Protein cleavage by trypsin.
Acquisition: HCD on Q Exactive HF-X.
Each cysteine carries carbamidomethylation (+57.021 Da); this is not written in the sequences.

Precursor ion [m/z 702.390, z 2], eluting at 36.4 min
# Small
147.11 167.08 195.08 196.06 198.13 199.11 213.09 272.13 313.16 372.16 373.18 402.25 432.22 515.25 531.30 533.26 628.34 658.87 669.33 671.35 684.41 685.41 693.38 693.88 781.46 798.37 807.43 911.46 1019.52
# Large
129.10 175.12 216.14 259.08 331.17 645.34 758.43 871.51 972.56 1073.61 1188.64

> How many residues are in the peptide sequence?
The peptide has 12 residues.

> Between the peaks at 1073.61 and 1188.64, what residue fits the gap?
The residue matching the gap of 115.03 is aspartate (D), residue mass 115.03.

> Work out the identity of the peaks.
175.12: y1 | 198.13: b2-H2O | 199.11: b2-NH3 | 216.14: b2 | 313.16: b3-H2O | 331.17: b3 | 402.25: y3 | 432.22: b4 | 515.25: b5-H2O | 531.30: y4 | 533.26: b5 | 628.34: b6-H2O | 645.34: y5 | 658.87: y11²⁺ | 693.38: prec-H2O²⁺ | 693.88: prec-NH3²⁺ | 758.43: y6 | 871.51: y7 | 972.56: y8 | 1073.61: y9 | 1188.64: y10

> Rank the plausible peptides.
SKDTTLINENIR (very high)

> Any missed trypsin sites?
1 missed, following K2.

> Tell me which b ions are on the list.
b2, b3, b4 and b5.

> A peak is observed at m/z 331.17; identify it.
Peak at m/z 331.17, assigned b3: the first 3 residues (SKD), charge 1+.